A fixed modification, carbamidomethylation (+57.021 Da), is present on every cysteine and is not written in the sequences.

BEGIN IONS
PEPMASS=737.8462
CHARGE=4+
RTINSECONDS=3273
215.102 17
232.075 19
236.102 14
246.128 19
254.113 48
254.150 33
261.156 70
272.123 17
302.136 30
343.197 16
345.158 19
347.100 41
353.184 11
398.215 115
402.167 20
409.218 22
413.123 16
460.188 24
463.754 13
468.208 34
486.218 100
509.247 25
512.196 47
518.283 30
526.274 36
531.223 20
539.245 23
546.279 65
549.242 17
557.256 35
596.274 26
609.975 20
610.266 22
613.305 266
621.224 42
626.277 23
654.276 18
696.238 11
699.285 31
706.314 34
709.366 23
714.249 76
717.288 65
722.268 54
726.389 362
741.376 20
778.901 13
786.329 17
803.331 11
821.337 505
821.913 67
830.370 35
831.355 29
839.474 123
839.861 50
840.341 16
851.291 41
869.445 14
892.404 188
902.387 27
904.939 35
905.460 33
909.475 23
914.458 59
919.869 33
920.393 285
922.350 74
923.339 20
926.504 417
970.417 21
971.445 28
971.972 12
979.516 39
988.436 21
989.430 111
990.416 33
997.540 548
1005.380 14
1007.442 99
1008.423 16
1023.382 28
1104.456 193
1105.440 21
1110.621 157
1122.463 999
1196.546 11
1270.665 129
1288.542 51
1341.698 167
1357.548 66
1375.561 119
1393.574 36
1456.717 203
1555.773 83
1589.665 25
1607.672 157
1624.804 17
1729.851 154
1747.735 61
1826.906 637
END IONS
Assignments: 215.10 (internal DV) | 232.08 (internal AC) | 254.11 (internal PSS-H2O) | 254.15 (b3-H2O) | 261.16 (y2) | 272.12 (internal PSS) | 302.14 (internal DVS) | 345.16 (internal ACI) | 347.10 (internal DAC) | 398.22 (y3) | 402.17 (b7-H2O^2+) | 409.22 (b4) | 413.12 (internal HCD) | 460.19 (internal DACI) | 463.75 (y8^2+) | 486.22 (internal PSSVD) | 509.25 (y4-NH3) | 518.28 (a5) | 526.27 (y4) | 546.28 (b5) | 557.26 (internal PSSVDA) | 596.27 (y5-NH3) | 610.27 (b11^2+) | 613.31 (y5) | 706.31 (b6) | 709.37 (y6-NH3) | 726.39 (y6) | 803.33 (b7-H2O) | 821.34 (b7) | 821.91 (y15^2+) | 839.47 (y7) | 839.86 (b16^2+) | 892.40 (a8) | 902.39 (b8-H2O) | 904.94 (y17-H2O^2+) | 909.48 (y8-NH3) | 919.87 (b17^2+) | 920.39 (b8) | 926.50 (y8) | 989.43 (b9-H2O) | 997.54 (y9) | 1007.44 (b9) | 1104.46 (b10-H2O) | 1110.62 (y10) | 1122.46 (b10) | 1270.67 (y11) | 1288.54 (b12-H2O) | 1341.70 (y12) | 1375.56 (b13-H2O) | 1393.57 (b13) | 1456.72 (y13) | 1555.77 (y14) | 1589.67 (b15-H2O) | 1607.67 (b15) | 1624.80 (y15-H2O) | 1729.85 (y16) | 1826.91 (y17)
Best candidate: VTAHHCDVSDPSSVDACIASILSQHNK (almost certain)
Precursor mass error: +0.1 ppm | Matched intensity: 85% | Backbone bonds with an ion: 22 of 26 | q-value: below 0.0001 | Protein: D-arabinitol 2-dehydrogenase (SMACR_05025, A0A8S9A5H9) | Residues: 159-185 | Precursor neutral mass: 2947.356 Da | Stretches of unproven order: V1-H4, N26-K27

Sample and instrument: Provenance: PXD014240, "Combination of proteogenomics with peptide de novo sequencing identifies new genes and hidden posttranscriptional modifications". The sample analysed here came from Sordaria macrospora. The sample: strain: R19027 (wild type); genotype: wild type; genome: PRJNA391581; material: mycelium; time: 7 days; medium: BMM liquid medium; method: trypsin digestion, pH 8. Peptides were produced with trypsin as the protease.